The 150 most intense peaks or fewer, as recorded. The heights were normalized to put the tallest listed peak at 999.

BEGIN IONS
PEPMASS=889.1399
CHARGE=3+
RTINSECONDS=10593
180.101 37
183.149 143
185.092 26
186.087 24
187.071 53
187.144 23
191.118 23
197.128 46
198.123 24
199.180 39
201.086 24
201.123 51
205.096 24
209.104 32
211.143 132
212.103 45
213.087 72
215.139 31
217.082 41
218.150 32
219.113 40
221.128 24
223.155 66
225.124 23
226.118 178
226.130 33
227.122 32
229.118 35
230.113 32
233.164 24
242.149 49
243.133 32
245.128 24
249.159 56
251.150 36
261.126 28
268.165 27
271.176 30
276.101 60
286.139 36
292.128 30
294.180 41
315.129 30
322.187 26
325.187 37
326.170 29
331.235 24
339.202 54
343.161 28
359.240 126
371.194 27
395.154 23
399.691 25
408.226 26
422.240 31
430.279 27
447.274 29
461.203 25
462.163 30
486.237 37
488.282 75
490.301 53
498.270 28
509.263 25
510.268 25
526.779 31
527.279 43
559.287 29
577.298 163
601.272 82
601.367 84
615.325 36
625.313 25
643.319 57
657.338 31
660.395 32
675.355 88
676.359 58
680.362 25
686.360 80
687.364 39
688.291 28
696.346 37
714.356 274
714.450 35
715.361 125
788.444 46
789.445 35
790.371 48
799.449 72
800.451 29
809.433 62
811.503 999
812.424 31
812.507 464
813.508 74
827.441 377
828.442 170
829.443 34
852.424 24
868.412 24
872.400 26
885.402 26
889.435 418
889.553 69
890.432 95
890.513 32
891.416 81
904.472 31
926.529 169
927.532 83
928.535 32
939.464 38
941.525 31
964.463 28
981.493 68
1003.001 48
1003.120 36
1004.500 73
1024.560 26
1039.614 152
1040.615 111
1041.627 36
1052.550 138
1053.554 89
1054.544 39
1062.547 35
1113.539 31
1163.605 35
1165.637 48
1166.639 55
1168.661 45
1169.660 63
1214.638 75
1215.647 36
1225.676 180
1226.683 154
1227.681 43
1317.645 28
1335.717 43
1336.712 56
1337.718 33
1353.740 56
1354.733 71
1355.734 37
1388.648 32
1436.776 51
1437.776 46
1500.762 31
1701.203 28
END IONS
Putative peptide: IGFTSHALPQIM(ox)QGELDPLIEALR - very high, 99%
Modifications: oxidation on M12 | Mass error: +1.3 ppm | Protein: Peptide chain release factor 1 (prfA, Q8KG45)
Matched peaks: y3 (359.240), y4 (488.282), y5 (601.367), y6 (714.450), y7 (811.503), y8 (926.529), y9 (1039.614), y10 (1168.661), y11 (1225.676), y12 (1353.740), y13 (1500.762), b6 (643.319), b7 (714.356), b8 (827.441), b10 (1052.550), b10^2 (526.779), b11 (1165.637), y2-NH3 (271.176), y12-H2O (1335.717), y12-NH3 (1336.712), y13-CH4SO (1436.776), b6-H2O (625.313), b7-H2O (696.346), b8-H2O (809.433), a6 (615.325), a7 (686.360), a8 (799.449), a10 (1024.560), int. LP-CO (183.149), int. DP-CO (185.092), int. QG (186.087), int. GE (187.071), int. PQ-CO (198.123), int. EA (201.086), int. LD-CO (201.123), int. GF (205.096), int. HA (209.104), int. LP (211.143), int. DP (213.087), int. EL-CO (215.139), int. EL-H2O (225.124), int. PQ (226.118), int. LD (229.118), int. QI (242.149), int. EL (243.133), int. IM(ox) (261.126), int. M(ox)Q (276.101), int. QGE (315.129), int. HAL (322.187), int. LDP (326.170), int. LPQ (339.202), int. M(ox)QGE (462.163), int. PQIM(ox) (486.237), int. PQ 13C (227.122), a7 13C (687.364), b7 13C (715.361), a8 13C (800.451), y7 13C (812.507), y7 13C2 (813.508), b8 13C (828.442), b8 13C2 (829.443), y8 13C (927.532), y8 13C2 (928.535), y9 13C (1040.615), y9 13C2 (1041.627), b10 13C (1053.554), b11 13C (1166.639), y10 13C (1169.660), y11 13C (1226.683), y11 13C2 (1227.681), y12-NH3 13C (1337.718), y12 13C (1354.733), y12 13C2 (1355.734), y13-CH4SO 13C (1437.776)

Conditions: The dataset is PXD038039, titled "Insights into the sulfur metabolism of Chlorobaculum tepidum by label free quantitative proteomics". The sample is from Chlorobaculum tepidum TLS. Recorded for this sample: material: whole cell lysate; time: 20 hours post incubation. The protein sample was treated with trypsin for digestion. Precursors were fragmented using HCD.